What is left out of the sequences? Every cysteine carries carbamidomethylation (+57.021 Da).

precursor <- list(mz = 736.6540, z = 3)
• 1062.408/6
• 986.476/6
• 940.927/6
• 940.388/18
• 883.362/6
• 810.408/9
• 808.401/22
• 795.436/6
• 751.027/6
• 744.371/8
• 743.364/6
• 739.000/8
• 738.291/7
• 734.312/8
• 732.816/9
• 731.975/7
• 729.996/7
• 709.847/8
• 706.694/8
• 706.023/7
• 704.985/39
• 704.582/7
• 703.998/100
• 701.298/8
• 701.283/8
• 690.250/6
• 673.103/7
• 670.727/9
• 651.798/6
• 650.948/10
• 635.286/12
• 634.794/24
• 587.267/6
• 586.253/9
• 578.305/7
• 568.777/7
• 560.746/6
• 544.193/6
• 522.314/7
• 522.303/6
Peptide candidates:
  REDQGPPCPS(ph)PVGGGDPLHR (confidence 60%)
  something else (confidence 40%)
Measured neutral mass: 2206.940 Da
Peak identities:
• 1062.408/6 = unknown
• 986.476/6 = unknown
• 940.927/6 = unknown
• 940.388/18 = b8
• 883.362/6 = b17-H2O++
• 810.408/9 = unknown
• 808.401/22 = y8
• 795.436/6 = unknown
• 751.027/6 = unknown
• 744.371/8 = unknown
• 743.364/6 = unknown
• 739.000/8 = unknown
• 738.291/7 = unknown
• 734.312/8 = unknown
• 732.816/9 = unknown
• 731.975/7 = unknown
• 729.996/7 = unknown
• 709.847/8 = unknown
• 706.694/8 = unknown
• 706.023/7 = unknown
• 704.985/39 = unknown
• 704.582/7 = unknown
• 703.998/100 = precursor-H3PO4+++
• 701.298/8 = unknown
• 701.283/8 = unknown
• 690.250/6 = unknown
• 673.103/7 = unknown
• 670.727/9 = unknown
• 651.798/6 = b12-H3PO4++
• 650.948/10 = unknown
• 635.286/12 = unknown
• 634.794/24 = y12++
• 587.267/6 = unknown
• 586.253/9 = b5
• 578.305/7 = unknown
• 568.777/7 = unknown
• 560.746/6 = unknown
• 544.193/6 = unknown
• 522.314/7 = y4
• 522.303/6 = unknown

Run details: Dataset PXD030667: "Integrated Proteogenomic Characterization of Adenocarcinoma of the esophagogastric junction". Material from Homo sapiens was analysed. Digestion: trypsin. Analysis was carried out on autoflex.